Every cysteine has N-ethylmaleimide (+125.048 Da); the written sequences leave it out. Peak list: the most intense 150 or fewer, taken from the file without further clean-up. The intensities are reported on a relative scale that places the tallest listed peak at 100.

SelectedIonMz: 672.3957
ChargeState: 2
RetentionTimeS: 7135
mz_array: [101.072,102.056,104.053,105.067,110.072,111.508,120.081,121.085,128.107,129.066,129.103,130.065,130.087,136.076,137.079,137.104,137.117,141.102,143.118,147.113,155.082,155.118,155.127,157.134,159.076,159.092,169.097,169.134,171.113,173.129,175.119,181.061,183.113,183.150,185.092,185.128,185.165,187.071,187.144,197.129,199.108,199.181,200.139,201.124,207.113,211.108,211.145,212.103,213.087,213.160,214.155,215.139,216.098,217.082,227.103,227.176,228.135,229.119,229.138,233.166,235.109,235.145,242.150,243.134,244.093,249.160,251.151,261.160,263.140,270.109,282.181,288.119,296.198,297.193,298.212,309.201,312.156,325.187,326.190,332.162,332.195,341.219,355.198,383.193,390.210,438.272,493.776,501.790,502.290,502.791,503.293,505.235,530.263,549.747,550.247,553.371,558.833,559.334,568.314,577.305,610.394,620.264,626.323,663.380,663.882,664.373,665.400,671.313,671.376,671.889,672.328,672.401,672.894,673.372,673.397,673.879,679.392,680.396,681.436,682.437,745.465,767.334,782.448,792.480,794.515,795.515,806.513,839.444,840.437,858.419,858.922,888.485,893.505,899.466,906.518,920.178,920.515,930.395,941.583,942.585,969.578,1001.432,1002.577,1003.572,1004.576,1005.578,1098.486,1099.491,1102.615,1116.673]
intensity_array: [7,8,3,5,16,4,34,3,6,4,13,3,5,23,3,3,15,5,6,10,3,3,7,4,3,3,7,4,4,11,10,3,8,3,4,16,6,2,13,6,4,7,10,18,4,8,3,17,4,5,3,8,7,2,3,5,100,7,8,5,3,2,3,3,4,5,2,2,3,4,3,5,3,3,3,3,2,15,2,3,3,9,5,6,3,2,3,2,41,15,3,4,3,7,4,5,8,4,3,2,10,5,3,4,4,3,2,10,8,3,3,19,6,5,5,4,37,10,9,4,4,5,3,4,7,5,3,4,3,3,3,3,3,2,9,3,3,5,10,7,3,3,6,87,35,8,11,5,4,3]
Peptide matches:
- LNIPNIPLHFR[Label:13C(6)15N(4)] (99%)
Modifications: a heavy SILAC label on R11
Molecular formula: C57[13C]6H100N14[15N]4O14
Theoretical neutral mass: 1342.7749 Da
Share of listed intensity explained: 48%
Bond coverage: 7 of 10
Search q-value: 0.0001
Residues the ladder does not order: L1-N2, P7-H9
Interpreted peaks:
  110.072 imm(H)
  120.081 imm(F)
  121.085 imm(F) 13C
  183.150 int IP-CO
  185.128 y1
  200.139 a2
  211.108 b2-NH3
  211.145 int IP
  212.103 int PN
  228.135 b2
  229.138 b2 13C
  251.151 int LH
  325.187 int NIP
  326.190 int NIP 13C
  332.195 y2
  341.219 b3
  438.272 b4
  493.776 y8-NH3++
  502.290 y8++
  502.791 y8++ 13C
  503.293 y8++ 13C2
  558.833 y9++
  559.334 y9++ 13C
  663.882 p-NH3++
  665.400 b6
  672.401 p++
  679.392 y5
  680.396 y5 13C
  792.480 y6
  906.518 y7
  1003.572 y8
  1004.576 y8 13C
  1005.578 y8 13C2

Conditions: Derived from Drosophila melanogaster. Recorded for this sample: strain: S2R+; material: cells; silac mix: Hakai knockdown (heavy) vs lacZ control knockdown (light), forward. Enzymatic digestion was performed using trypsin. Data were collected with HCD fragmentation on Q Exactive Plus.